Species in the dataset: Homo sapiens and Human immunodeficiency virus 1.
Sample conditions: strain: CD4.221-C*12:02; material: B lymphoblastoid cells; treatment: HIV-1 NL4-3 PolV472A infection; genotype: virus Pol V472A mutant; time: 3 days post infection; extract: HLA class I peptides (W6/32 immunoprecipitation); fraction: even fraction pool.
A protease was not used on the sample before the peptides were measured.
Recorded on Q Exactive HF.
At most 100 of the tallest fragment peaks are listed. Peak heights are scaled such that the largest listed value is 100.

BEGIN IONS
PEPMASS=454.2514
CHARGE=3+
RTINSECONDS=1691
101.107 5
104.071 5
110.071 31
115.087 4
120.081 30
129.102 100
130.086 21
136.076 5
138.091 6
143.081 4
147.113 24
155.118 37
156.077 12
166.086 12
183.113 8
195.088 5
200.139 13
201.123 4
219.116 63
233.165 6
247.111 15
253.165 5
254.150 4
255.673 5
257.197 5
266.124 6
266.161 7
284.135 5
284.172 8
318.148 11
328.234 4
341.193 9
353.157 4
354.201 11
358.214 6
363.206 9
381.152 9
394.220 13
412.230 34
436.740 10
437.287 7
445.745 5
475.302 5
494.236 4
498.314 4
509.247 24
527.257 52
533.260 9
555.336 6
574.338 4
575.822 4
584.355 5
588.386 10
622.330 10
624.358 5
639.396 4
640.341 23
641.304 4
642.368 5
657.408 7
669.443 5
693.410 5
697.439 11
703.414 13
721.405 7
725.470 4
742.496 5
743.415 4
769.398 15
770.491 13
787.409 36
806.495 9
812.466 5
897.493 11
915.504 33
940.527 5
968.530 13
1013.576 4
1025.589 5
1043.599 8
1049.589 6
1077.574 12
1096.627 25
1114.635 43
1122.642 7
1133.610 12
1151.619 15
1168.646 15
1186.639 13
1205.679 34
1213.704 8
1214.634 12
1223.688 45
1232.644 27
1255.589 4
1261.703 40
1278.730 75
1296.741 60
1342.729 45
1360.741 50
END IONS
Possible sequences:
- M[+15.9949]VAKKFLDAGHK: firm
PTMs: oxidation on M1
Monoisotopic mass: 1359.7333 Da
Intensity explained: 54%
Cleavages seen: 11 of 11
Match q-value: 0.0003
Protein: Protein disulfide-isomerase A3 (PDIA3, P30101)
Position in protein: 285-296
Observed mass: 1359.732 Da
Fragment assignments:
y1-H2O: 129.102
a2: 219.116
y5: 527.257
precursor: 1360.741
y10: 1114.635
y7: 787.409
y4: 412.230
y8: 915.504
Imm-H: 110.071
Imm-F: 120.081
y10-H2O: 1096.627
y1: 147.113
y5-H2O: 509.247
y6: 640.341
y1-NH3: 130.086
b2: 247.111
y7-H2O: 769.398
y4-H2O: 394.220
a11: 1186.639
b7-CH4SO: 770.491
b11: 1214.634
b10: 1077.574
y8-H2O: 897.493
b3: 318.148
y6-H2O: 622.330
internal DAGH: 381.152
y3: 341.193
b2-CH4SO: 183.113
y11: 1213.704
y9: 1043.599
y2: 284.172
b6-CH4SO: 657.408
y2-H2O: 266.161
b6: 721.405
internal AGH: 266.124
Imm-K: 101.107
a6: 693.410
y9-H2O: 1025.589
internal AKKF: 475.302
internal AKK: 328.234
b5: 574.338
b10-CH4SO: 1013.576
b3-CH4SO: 254.150